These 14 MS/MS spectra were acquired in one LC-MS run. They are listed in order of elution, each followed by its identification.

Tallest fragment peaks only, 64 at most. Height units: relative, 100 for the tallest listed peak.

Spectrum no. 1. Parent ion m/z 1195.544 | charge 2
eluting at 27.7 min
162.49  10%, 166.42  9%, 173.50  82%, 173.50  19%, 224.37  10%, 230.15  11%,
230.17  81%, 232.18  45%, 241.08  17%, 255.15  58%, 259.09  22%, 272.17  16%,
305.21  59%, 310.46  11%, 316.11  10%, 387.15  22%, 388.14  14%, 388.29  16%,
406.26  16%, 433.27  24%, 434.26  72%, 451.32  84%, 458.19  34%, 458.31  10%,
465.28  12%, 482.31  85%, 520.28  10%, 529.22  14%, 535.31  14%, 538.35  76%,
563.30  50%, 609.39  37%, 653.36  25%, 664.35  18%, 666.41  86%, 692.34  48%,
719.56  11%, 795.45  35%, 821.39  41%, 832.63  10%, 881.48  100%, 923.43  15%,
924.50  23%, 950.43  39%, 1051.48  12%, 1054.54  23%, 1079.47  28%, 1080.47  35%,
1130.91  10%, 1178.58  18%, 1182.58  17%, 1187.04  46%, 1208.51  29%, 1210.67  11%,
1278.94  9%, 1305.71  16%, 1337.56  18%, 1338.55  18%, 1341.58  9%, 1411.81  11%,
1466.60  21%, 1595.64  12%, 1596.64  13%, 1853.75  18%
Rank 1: [TMTpro]-EEEEEEEEEEEGASK[TMTpro] (firm)
Explained peaks: y1 +K[TMTpro] (451.32), y2 +S (538.35), y3 +A (609.39), y4 +G (666.41), y5 +E (795.45), y6 +E (924.50), y8 +EE (1182.58), b1 +[TMTpro]-E (434.26), b2 +E (563.30), b3 +E (692.34), b4 +E (821.39), b5 +E (950.43), b6 +E (1079.47), b7 +E (1208.51), b8 +E (1337.56), b9 +E (1466.60), b10 +E (1595.64), a1 (406.26), a2 (535.31), a3 (664.35), a6 (1051.48), precursor-NH3 2+ (1187.04), int EE-H2O (241.08), int EE (259.09), int EEG (316.11), int EEGA (387.15), int EEE (388.14), tag ion (305.21), b6 isotope (1080.47), b8 isotope (1338.55), b10 isotope (1596.64)

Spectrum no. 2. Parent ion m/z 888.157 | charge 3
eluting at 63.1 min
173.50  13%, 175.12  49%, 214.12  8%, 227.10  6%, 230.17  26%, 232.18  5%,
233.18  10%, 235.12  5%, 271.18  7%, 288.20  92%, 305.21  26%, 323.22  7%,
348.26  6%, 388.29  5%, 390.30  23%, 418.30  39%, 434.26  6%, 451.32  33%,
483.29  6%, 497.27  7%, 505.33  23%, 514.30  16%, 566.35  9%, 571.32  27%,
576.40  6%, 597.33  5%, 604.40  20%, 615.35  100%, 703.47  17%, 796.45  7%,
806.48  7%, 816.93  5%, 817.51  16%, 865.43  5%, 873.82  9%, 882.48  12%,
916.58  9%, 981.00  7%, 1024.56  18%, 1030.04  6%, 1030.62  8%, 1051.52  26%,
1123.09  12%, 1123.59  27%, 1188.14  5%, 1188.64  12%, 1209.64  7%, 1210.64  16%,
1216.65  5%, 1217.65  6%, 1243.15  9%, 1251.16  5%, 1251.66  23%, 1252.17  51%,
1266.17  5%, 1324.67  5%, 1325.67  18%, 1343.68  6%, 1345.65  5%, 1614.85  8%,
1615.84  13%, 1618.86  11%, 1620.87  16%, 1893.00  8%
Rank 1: [TMTpro]-ISVVNVNPTNIRPHSDTPEIR (firm)
Explained peaks: y1 +R (175.12), y2 +I (288.20), y4 +PE (514.30), y5 +T (615.35), y9 (1051.52), y14 2+ (816.93), y18 2+ (1030.04), y20 2+ +SV (1123.09), b1 +[TMTpro]-I (418.30), b2 +S (505.33), b3 +V (604.40), b4 +V (703.47), b5 +N (817.51), b6 +V (916.58), b7 +N (1030.62), b12 2+ (806.48), b16 2+ (1024.56), b19 2+ +TPE (1188.14), y2-NH3 (271.18), y4-NH3 (497.27), y5-H2O (597.33), y15-NH3 2+ (865.43), a1 (390.30), a3 (576.40), precursor-NH3 3+ (882.48), int VN (214.12), int PE (227.10), int PH (235.12), tag ion (305.21), y20 2+ isotope (1123.59), b19 2+ isotope (1188.64)

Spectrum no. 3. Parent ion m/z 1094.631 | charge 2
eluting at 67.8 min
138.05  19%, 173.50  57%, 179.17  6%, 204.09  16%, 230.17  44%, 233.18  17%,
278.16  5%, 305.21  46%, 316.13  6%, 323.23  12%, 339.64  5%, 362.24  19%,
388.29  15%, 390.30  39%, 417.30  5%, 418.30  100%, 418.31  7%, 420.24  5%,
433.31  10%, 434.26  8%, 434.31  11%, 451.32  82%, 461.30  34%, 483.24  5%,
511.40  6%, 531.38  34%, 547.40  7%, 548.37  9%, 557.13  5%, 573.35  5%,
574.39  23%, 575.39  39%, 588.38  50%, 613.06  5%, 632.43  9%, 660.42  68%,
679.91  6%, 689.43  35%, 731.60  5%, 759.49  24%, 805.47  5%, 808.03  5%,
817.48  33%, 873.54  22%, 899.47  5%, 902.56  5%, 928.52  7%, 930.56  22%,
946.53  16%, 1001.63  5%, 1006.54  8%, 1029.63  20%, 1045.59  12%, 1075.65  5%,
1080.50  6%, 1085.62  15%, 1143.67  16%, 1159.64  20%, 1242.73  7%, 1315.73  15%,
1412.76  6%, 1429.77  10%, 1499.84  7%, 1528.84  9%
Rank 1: [TMTpro]-ILEVNGVNVEGATHK[TMTpro] (firm)
Explained peaks: y1 +K[TMTpro] (451.32), y2 +H (588.38), y3 +T (689.43), y5 +GA (817.48), y6 +E (946.53), y7 +V (1045.59), y8 +N (1159.64), y10 +GV (1315.73), y11 +N (1429.77), y12 +V (1528.84), b1 +[TMTpro]-I (418.30), b2 +L (531.38), b3 +E (660.42), b4 +V (759.49), b5 +N (873.54), b6 +G (930.56), b7 +V (1029.63), b8 +N (1143.67), b9 +V (1242.73), b12 +EGA (1499.84), y1-H2O (433.31), y6-H2O (928.52), a1 (390.30), a3 (632.43), a6 (902.56), a7 (1001.63), precursor-H2O 2+ (1085.62), tag ion (305.21)

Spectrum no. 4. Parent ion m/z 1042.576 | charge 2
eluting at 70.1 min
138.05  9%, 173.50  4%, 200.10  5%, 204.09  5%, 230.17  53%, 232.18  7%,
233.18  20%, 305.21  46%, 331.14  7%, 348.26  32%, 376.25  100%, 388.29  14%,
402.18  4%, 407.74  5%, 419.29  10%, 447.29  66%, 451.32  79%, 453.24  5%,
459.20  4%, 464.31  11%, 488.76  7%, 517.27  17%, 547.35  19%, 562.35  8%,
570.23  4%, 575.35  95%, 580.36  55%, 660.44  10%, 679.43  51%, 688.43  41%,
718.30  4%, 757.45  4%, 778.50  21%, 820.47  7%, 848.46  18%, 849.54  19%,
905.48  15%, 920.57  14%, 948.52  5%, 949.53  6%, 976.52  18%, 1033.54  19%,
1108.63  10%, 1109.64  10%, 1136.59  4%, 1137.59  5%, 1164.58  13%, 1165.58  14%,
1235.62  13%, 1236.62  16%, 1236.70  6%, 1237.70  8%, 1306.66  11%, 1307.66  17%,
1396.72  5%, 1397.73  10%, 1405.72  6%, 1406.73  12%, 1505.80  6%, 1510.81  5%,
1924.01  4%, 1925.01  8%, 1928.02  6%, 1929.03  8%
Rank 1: [TMTpro]-AAQLC[Carbamidomethyl]GAGMAAVVEK[TMTpro] (firm)
Explained peaks: y1 +K[TMTpro] (451.32), y2 +E (580.36), y3 +V (679.43), y4 +V (778.50), y5 +A (849.54), y6 +A (920.57), y8 +GM (1108.63), y10 +GA (1236.70), y11 +C[Carbamidomethyl] (1396.72), b1 +[TMTpro]-A (376.25), b2 +A (447.29), b3 +Q (575.35), b4 +L (688.43), b5 +C[Carbamidomethyl] (848.46), b6 +G (905.48), b7 +A (976.52), b8 +G (1033.54), b9 +M (1164.58), b10 +A (1235.62), b11 +A (1306.66), b12 +V (1405.72), y2-H2O (562.35), a1 (348.26), a2 (419.29), a3 (547.35), a4 (660.44), a5 (820.47), a7 (948.52), a9 (1136.59), int AQ (200.10), int LC[Carbamidomethyl]G (331.14), int QLC[Carbamidomethyl] (402.18), int QLC[Carbamidomethyl]G (459.20), tag ion (305.21), a7 isotope (949.53), y8 isotope (1109.64), a9 isotope (1137.59), b9 isotope (1165.58), b10 isotope (1236.62), y10 isotope (1237.70), b11 isotope (1307.66)

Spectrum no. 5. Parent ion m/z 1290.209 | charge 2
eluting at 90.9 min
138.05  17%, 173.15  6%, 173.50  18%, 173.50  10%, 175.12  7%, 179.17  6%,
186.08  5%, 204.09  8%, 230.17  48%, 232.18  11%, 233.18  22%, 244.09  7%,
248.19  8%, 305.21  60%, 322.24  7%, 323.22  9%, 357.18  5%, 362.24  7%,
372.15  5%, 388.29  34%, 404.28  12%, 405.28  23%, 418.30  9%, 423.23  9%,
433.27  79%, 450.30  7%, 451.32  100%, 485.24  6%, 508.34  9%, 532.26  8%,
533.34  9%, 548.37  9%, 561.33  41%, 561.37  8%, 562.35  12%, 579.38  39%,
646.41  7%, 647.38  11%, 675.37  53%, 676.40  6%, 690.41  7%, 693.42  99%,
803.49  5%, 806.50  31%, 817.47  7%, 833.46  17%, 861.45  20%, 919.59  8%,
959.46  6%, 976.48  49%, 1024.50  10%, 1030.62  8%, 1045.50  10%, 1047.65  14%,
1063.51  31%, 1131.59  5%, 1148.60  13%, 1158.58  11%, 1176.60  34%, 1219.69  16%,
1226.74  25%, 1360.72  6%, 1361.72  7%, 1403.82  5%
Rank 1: [TMTpro]-QQNWDSLIAGDQLINQK[TMTpro] (firm)
Explained peaks: y1 +K[TMTpro] (451.32), y2 +Q (579.38), y3 +N (693.42), y4 +I (806.50), y5 +L (919.59), y6 +Q (1047.65), y8 +GD (1219.69), y10 +IA (1403.82), b1 +[TMTpro]-Q (433.27), b2 +Q (561.33), b3 +N (675.37), b4 +W (861.45), b5 +D (976.48), b6 +S (1063.51), b7 +L (1176.60), b9 +IA (1360.72), y2-H2O (561.37), y2-NH3 (562.35), y3-NH3 (676.40), y6-NH3 (1030.62), b5-NH3 (959.46), b6-H2O (1045.50), b7-H2O (1158.58), a1 (405.28), a2 (533.34), a3 (647.38), a4 (833.46), a7 (1148.60), int DQ (244.09), int DQL (357.18), int AGDQ (372.15), tag ion (305.21), b9 isotope (1361.72)

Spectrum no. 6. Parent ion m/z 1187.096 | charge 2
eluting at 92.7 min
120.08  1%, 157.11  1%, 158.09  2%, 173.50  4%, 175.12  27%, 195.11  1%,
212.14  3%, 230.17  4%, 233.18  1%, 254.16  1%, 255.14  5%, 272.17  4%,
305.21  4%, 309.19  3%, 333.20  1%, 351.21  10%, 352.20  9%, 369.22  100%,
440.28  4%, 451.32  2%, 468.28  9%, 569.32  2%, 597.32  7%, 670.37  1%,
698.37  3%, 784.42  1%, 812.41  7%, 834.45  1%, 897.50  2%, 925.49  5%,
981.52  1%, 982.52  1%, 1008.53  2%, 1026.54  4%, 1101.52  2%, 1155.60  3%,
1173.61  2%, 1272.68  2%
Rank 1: [TMTpro]-YETNLTFVGC[Carbamidomethyl]VGMLDPPR (firm)
Explained peaks: y1 +R (175.12), y2 +P (272.17), y3 +P (369.22), y10 (1101.52), b1 +[TMTpro]-Y (468.28), b2 +E (597.32), b3 +T (698.37), b4 +N (812.41), b5 +L (925.49), b6 +T (1026.54), b7 +F (1173.61), b8 +V (1272.68), y1-H2O (157.11), y1-NH3 (158.09), y2-H2O (254.16), y2-NH3 (255.14), y3-H2O (351.21), y3-NH3 (352.20), b6-H2O (1008.53), b7-H2O (1155.60), a1 (440.28), a2 (569.32), a3 (670.37), a4 (784.42), a5 (897.50), int PP (195.11), Imm-F (120.08), tag ion (305.21)

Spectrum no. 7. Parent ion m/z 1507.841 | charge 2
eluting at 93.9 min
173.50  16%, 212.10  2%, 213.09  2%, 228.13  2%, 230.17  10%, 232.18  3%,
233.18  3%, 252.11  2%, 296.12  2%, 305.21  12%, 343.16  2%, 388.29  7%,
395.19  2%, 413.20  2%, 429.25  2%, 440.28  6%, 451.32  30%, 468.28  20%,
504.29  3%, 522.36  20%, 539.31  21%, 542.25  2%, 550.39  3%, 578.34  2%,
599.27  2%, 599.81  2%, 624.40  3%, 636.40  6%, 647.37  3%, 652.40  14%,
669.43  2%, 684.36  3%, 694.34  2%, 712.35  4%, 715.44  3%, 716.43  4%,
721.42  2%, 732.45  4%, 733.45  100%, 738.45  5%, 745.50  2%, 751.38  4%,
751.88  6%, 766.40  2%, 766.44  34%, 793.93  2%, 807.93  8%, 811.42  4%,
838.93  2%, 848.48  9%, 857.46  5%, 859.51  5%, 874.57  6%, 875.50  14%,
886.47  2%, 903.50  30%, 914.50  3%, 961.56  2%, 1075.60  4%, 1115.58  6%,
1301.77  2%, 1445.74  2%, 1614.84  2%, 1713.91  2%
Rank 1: [TMTpro]-YALNHPDTVEGLVLINIDPNAK[TMTpro] (firm)
Explained peaks: y1 +K[TMTpro] (451.32), y2 +A (522.36), y3 +N (636.40), y4 +P (733.45), y5 +D (848.48), y6 +I (961.56), y7 +N (1075.60), y9 +LI (1301.77), b1 +[TMTpro]-Y (468.28), b2 +A (539.31), b3 +L (652.40), b4 +N (766.44), b5 +H (903.50), b7 +PD (1115.58), b11 2+ (751.38), b12 +L (1614.84), b12 2+ (807.93), b13 +V (1713.91), b13 2+ (857.46), y4-H2O (715.44), y4-NH3 (716.43), b5-NH3 (886.47), a1 (440.28), a3 (624.40), a4 (738.45), a5 (875.50), int PN (212.10), int PD (213.09), int LN (228.13), int NH (252.11), int NID (343.16), int PDTV (413.20), int PDTVE (542.25), int PDTVEG (599.27), tag ion (305.21), b11 2+ isotope (751.88)

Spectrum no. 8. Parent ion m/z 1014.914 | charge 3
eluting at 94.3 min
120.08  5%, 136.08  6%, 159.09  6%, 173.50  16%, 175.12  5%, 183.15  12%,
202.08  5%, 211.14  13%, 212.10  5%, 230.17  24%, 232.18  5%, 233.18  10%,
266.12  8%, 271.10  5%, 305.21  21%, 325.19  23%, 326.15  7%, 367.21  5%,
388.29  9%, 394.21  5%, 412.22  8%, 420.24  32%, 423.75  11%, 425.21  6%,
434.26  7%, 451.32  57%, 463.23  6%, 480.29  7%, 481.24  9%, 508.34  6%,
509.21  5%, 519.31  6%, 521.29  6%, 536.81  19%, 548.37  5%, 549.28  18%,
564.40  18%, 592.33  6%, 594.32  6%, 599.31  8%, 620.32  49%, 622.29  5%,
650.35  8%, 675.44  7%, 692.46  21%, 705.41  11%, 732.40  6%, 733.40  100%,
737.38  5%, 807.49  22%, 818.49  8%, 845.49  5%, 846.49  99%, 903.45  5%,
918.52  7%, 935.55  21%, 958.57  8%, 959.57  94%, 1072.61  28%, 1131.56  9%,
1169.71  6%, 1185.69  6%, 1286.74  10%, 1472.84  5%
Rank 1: [TMTpro]-DEALILPINSSLSVTLHQDQLK[TMTpro] (firm)
Explained peaks: y1 +K[TMTpro] (451.32), y2 +L (564.40), y3 +Q (692.46), y4 +D (807.49), y5 +Q (935.55), y6 +H (1072.61), y6 2+ (536.81), y7 +L (1185.69), y8 +T (1286.74), y10 +SV (1472.84), b1 +[TMTpro]-D (420.24), b2 +E (549.28), b3 +A (620.32), b4 +L (733.40), b5 +I (846.49), b6 +L (959.57), b8 +PI (1169.71), y3-NH3 (675.44), y5-NH3 (918.52), a2 (521.29), a3 (592.33), a4 (705.41), a5 (818.49), int LP-CO (183.15), int NS (202.08), int LP (211.14), int HQ (266.12), int PIN (325.19), int PINS (412.22), int HQDQ (509.21), tag ion (305.21)

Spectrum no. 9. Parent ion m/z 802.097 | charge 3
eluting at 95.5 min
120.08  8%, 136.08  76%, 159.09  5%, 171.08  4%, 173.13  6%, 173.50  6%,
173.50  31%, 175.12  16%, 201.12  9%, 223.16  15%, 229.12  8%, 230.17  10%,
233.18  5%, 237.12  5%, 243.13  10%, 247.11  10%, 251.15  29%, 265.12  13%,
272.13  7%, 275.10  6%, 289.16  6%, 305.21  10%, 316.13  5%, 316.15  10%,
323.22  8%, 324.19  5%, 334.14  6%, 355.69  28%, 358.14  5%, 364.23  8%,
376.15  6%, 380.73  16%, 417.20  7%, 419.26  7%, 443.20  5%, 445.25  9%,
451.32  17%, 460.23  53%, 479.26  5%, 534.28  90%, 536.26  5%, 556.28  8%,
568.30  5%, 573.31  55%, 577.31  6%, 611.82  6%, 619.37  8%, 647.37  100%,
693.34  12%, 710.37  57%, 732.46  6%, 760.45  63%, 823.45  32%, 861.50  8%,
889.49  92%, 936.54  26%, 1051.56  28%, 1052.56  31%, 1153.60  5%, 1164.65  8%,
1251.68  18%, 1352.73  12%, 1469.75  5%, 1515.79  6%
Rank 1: [TMTpro]-NDLLEYTSLDLLHLGNNR (firm)
Explained peaks: y1 +R (175.12), y2 +N (289.16), y4 +GN (460.23), y5 +L (573.31), y6 +H (710.37), y6 2+ (355.69), y7 +L (823.45), y8 +L (936.54), y9 +D (1051.56), y10 +L (1164.65), y11 +S (1251.68), y12 +T (1352.73), y13 +Y (1515.79), b1 +[TMTpro]-N (419.26), b2 +D (534.28), b3 +L (647.37), b4 +L (760.45), b5 +E (889.49), b6 +Y (1052.56), b7 +T (1153.60), y2-NH3 (272.13), y4-NH3 (443.20), y5-NH3 (556.28), y6-NH3 (693.34), a3 (619.37), a4 (732.46), a5 (861.50), int SL-CO (173.13), int SL (201.12), int LH-CO (223.16), int DL (229.12), int YT-CO (237.12), int LE (243.13), int YT-H2O (247.11), int LH (251.15), int YT (265.12), int SLD (316.15), int LLH (364.23), int TSLD (417.20), int DLLH (479.26), Imm-Y (136.08), tag ion (305.21)

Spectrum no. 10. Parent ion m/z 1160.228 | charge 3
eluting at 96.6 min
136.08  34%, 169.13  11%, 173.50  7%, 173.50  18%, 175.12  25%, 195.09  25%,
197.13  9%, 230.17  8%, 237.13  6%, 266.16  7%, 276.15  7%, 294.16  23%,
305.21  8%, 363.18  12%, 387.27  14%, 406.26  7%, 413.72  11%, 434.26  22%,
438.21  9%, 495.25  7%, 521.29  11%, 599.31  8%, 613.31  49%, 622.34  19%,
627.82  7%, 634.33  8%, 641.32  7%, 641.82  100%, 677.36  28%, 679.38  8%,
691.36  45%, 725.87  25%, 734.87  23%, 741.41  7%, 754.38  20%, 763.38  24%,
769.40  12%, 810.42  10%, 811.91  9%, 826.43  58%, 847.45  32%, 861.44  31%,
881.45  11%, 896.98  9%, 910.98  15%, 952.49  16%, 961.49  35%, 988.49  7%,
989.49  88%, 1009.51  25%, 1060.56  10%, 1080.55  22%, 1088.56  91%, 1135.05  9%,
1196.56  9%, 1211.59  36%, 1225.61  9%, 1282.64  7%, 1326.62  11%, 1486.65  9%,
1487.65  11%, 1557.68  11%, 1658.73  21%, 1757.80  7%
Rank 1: [TMTpro]-ESTFGYVHGVSGPVVTAC[Carbamidomethyl]DMAGAAMYELVR (firm)
Explained peaks: y1 +R (175.12), y3 +LV (387.27), y5 +YE (679.38), y6 +M (810.42), y7 +A (881.45), y8 +A (952.49), y9 +G (1009.51), y10 +A (1080.55), y11 +M (1211.59), y12 +D (1326.62), y13 +C[Carbamidomethyl] (1486.65), y14 +A (1557.68), y15 +T (1658.73), y16 +V (1757.80), b1 +[TMTpro]-E (434.26), b2 +S (521.29), b3 +T (622.34), b4 +F (769.40), b5 +G (826.43), b6 +Y (989.49), b7 +V (1088.56), b8 +H (1225.61), b8 2+ (613.31), b9 +G (1282.64), b9 2+ (641.82), b10 2+ +V (691.36), b11 2+ +S (734.87), b12 2+ +G (763.38), b13 2+ +P (811.91), b14 2+ +V (861.44), b15 2+ +V (910.98), b16 2+ +T (961.49), b11-H2O 2+ (725.87), b12-H2O 2+ (754.38), a1 (406.26), a4 (741.41), a7 (1060.56), int PV-CO (169.13), int HG (195.09), int PV (197.13), int VH (237.13), int VHG (294.16), Imm-Y (136.08), tag ion (305.21), y13 isotope (1487.65)

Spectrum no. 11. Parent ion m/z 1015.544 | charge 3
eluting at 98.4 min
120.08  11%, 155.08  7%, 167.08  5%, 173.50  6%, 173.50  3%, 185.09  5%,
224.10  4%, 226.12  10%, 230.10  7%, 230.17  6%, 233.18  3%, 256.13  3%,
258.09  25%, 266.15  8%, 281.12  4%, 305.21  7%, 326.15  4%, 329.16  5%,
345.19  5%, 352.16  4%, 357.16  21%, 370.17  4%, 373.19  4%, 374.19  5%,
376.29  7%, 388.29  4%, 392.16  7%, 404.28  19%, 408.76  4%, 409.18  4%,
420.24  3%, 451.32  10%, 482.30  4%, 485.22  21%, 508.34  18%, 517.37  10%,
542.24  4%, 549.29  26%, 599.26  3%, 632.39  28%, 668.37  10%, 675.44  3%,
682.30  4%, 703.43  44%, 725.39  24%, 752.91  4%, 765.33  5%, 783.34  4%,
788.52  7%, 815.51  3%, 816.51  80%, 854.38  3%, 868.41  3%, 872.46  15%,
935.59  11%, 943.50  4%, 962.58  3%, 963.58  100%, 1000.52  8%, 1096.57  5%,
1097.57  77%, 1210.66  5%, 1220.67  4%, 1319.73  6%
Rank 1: [TMTpro]-VLDALFPC[Carbamidomethyl]VQGGTTAIPGAFGC[Carbamidomethyl]GK[TMTpro] (firm)
Explained peaks: y1 +K[TMTpro] (451.32), y2 +G (508.34), y3 +C[Carbamidomethyl] (668.37), y4 +G (725.39), y5 +F (872.46), y6 +A (943.50), y7 +G (1000.52), y8 +P (1097.57), y8 2+ (549.29), y9 +I (1210.66), b1 +[TMTpro]-V (404.28), b2 +L (517.37), b3 +D (632.39), b4 +A (703.43), b5 +L (816.51), b6 +F (963.58), b8 +PC[Carbamidomethyl] (1220.67), b9 +V (1319.73), a1 (376.29), a4 (675.44), a5 (788.52), a6 (935.59), int PG (155.08), int PGA (226.12), int PC[Carbamidomethyl]-CO (230.10), int PC[Carbamidomethyl] (258.09), int PC[Carbamidomethyl]V (357.16), int PGAF (373.19), int PC[Carbamidomethyl]VQ (485.22), int PC[Carbamidomethyl]VQG (542.24), int PC[Carbamidomethyl]VQGG (599.26), Imm-F (120.08), tag ion (305.21)

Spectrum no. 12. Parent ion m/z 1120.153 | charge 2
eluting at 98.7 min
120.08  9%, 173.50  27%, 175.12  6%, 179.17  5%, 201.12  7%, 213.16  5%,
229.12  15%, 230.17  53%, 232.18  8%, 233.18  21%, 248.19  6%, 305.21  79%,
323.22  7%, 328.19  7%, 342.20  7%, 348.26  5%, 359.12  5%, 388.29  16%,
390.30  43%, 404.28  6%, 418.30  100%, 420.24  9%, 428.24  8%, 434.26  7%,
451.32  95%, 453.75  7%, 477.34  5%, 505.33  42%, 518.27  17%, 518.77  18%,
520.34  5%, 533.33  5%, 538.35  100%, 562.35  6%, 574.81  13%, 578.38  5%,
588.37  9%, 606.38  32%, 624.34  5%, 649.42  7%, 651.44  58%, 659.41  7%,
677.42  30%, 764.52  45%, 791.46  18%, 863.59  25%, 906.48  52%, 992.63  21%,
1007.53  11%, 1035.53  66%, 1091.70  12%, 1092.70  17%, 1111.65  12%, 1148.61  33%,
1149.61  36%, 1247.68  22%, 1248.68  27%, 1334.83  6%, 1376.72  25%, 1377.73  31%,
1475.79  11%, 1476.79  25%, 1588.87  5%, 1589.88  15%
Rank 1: [TMTpro]-LSTANDEIVEVLLSK[TMTpro] (firm)
Explained peaks: y1 +K[TMTpro] (451.32), y2 +S (538.35), y3 +L (651.44), y4 +L (764.52), y5 +V (863.59), y6 +E (992.63), y7 +V (1091.70), b1 +[TMTpro]-L (418.30), b2 +S (505.33), b3 +T (606.38), b4 +A (677.42), b5 +N (791.46), b6 +D (906.48), b7 +E (1035.53), b8 +I (1148.61), b9 +V (1247.68), b10 +E (1376.72), b11 +V (1475.79), b12 +L (1588.87), y2-H2O (520.34), b3-H2O (588.37), b4-H2O (659.41), a1 (390.30), a2 (477.34), a3 (578.38), a4 (649.42), a7 (1007.53), precursor-NH3 2+ (1111.65), int LS (201.12), int IV (213.16), int VE (229.12), int VEV (328.19), int EIV (342.20), int NDE (359.12), tag ion (305.21), b8 isotope (1149.61), b9 isotope (1248.68), b10 isotope (1377.73)

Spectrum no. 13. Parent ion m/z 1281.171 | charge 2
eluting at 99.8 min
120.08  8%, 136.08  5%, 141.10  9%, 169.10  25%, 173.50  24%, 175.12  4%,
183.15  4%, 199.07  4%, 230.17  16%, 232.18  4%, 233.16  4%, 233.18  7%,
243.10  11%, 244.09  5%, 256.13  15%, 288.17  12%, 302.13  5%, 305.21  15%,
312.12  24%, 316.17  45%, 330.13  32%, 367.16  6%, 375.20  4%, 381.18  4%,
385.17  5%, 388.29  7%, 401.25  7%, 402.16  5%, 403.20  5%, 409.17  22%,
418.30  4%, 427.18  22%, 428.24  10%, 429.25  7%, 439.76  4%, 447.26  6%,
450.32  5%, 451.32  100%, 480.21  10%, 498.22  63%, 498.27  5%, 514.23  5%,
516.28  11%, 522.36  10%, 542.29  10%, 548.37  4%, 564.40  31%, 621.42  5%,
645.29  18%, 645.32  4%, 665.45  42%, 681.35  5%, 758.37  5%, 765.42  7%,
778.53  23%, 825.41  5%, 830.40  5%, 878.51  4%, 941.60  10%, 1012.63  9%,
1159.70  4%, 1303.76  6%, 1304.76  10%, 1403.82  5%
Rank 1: [Acetyl]-AESPAFLSAQDVGSFAYLTIK[TMTpro] (firm)
Explained peaks: y1 +K[TMTpro] (451.32), y2 +I (564.40), y3 +T (665.45), y4 +L (778.53), y5 +Y (941.60), y6 +A (1012.63), y7 +F (1159.70), y9 +GS (1303.76), b2 +[Acetyl]-AE (243.10), b3 +S (330.13), b4 +P (427.18), b5 +A (498.22), b6 +F (645.29), b7 +L (758.37), b3-H2O (312.12), b4-H2O (409.17), b5-H2O (480.21), a3 (302.13), int PA-CO (141.10), int PA (169.10), int QD (244.09), int SPA (256.13), int PAF (316.17), int ESPA (385.17), int SAQD (402.16), int SPAF (403.20), int PAFL (429.25), int PAFLS (516.28), Imm-F (120.08), Imm-Y (136.08), tag ion (305.21), y9 isotope (1304.76)

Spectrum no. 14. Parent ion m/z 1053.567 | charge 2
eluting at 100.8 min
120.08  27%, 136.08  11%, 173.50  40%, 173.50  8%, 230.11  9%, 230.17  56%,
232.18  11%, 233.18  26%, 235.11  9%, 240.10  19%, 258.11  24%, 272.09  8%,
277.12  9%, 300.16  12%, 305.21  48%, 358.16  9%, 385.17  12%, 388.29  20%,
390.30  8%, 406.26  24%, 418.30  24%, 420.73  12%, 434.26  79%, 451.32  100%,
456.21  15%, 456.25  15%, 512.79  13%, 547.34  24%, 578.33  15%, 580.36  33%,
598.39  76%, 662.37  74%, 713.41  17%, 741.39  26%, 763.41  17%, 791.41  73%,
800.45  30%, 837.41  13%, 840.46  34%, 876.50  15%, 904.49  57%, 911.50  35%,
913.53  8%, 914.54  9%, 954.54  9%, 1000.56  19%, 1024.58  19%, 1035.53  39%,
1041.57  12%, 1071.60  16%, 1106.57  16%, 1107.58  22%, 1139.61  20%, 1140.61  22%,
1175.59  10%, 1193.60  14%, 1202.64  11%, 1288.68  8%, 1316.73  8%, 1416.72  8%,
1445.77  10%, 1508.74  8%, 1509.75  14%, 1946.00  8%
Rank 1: [TMTpro]-ELDELMASLSDFK[TMTpro] (firm)
Explained peaks: y1 +K[TMTpro] (451.32), y2 +F (598.39), y3 +D (713.41), y4 +S (800.45), y5 +L (913.53), y6 +S (1000.56), y7 +A (1071.60), y8 +M (1202.64), b1 +[TMTpro]-E (434.26), b2 +L (547.34), b3 +D (662.37), b4 +E (791.41), b5 +L (904.49), b6 +M (1035.53), b7 +A (1106.57), b8 +S (1193.60), b11 +LSD (1508.74), b8-H2O (1175.59), b9-H2O (1288.68), a1 (406.26), a4 (763.41), a5 (876.50), int LDE (358.16), Imm-F (120.08), tag ion (305.21), y5 isotope (914.54), b7 isotope (1107.58), b11 isotope (1509.75)
Further peaks fit a co-eluting peptide: [TMTpro]-LC[Carbamidomethyl]YVALDFEQEMATAASSSSLEK[TMTpro]/3 at m/z 1053.54, with b2 (578.33), y2 (580.36), b3 (741.39), b4 (840.46), b5 (911.50), y6 (954.54), b6 (1024.58), y7 (1041.57), b7 (1139.61)

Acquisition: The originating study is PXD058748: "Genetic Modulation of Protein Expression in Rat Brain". Sample origin: Rattus norvegicus. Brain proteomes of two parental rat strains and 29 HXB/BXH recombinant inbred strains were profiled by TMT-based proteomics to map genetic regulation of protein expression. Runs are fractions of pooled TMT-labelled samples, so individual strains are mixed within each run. Experimental condition: material: whole brain. Enzyme: trypsin. How were the spectra acquired? On Orbitrap Fusion, using HCD.